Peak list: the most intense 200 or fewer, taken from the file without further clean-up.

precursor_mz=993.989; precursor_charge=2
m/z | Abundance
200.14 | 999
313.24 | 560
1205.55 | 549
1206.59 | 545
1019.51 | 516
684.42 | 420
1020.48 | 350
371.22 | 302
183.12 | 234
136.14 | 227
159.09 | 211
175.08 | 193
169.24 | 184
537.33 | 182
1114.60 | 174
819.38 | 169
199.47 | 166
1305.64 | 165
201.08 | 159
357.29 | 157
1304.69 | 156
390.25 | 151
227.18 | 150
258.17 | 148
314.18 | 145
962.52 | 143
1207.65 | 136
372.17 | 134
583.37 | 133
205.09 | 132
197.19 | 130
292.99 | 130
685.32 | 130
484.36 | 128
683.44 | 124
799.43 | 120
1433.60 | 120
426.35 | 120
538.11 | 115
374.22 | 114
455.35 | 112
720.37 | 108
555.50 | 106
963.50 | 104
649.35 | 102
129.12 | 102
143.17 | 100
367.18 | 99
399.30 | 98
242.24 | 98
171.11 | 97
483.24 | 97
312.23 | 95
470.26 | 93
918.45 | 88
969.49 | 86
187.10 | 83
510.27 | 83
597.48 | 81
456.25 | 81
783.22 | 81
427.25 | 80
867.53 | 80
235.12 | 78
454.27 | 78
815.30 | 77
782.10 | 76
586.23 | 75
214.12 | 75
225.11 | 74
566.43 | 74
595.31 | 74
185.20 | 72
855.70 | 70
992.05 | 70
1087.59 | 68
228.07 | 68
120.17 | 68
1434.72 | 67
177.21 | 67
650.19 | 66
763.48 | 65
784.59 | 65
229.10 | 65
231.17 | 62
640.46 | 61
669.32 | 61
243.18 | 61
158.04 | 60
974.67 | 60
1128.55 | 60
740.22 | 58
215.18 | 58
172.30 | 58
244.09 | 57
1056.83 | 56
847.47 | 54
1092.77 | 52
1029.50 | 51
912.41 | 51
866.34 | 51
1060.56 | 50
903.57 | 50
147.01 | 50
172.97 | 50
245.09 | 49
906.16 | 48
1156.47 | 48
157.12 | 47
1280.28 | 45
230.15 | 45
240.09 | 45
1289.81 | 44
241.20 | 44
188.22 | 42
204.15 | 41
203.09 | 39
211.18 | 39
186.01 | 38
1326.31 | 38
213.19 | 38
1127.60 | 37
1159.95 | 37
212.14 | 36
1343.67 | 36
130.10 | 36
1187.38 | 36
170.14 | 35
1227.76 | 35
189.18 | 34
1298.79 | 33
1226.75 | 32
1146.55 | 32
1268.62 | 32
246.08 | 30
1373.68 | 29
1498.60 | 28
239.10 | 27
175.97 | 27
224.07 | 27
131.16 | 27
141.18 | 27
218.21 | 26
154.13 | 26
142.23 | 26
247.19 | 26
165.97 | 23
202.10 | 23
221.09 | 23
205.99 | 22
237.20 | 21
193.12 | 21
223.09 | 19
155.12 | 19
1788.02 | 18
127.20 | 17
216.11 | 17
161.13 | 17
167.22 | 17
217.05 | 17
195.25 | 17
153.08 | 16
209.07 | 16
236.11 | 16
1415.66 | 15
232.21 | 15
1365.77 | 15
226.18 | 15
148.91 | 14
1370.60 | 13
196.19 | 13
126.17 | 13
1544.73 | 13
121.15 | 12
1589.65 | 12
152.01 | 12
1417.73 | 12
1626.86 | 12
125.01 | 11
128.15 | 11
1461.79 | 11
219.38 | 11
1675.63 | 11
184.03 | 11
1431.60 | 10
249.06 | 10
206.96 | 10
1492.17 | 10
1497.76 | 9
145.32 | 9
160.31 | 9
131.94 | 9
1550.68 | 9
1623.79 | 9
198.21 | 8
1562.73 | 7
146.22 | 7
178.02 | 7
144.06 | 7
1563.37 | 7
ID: AQLLQEVWGYDFFGGTR (prob. 0.99)
Monoisotopic mass: 1985.9636 Da; Matched intensity: 37%; Cleavages seen: 12 of 16; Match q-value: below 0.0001; Precursor neutral mass: 1985.963 Da; Residues the ladder does not order: A1-Q2, G14-T16
Annotated peaks: 120.17 (imm. F), 136.14 (imm. Y), 157.12 (y1-H2O), 159.09 (imm. W), 175.08 (y1), 183.12 (b2-NH3), 200.14 (b2), 258.17 (y2-H2O), 313.24 (b3), 390.25 (y4), 426.35 (b4), 510.27 (y9++), 537.33 (y5 or b5-NH3), 683.44 (b6), 684.42 (y6), 685.32 (y6 M+1), 799.43 (y7), 962.52 (y8), 963.50 (y8 M+1), 1019.51 (y9), 1020.48 (y9 M+1), 1205.55 (y10), 1304.69 (y11), 1433.60 (y12), 1434.72 (y12 M+1)

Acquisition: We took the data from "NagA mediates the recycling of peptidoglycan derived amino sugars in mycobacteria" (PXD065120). Material from Mycolicibacterium smegmatis was analysed. Sample conditions: material: whole cells; medium: Middlebrook 7H9; time: mid-exponential phase (OD600 0.8); genotype: wild type. Proteins were subjected to digestion with trypsin. Instrument | Orbitrap Fusion. Fragment tolerance: 0.5 m/z.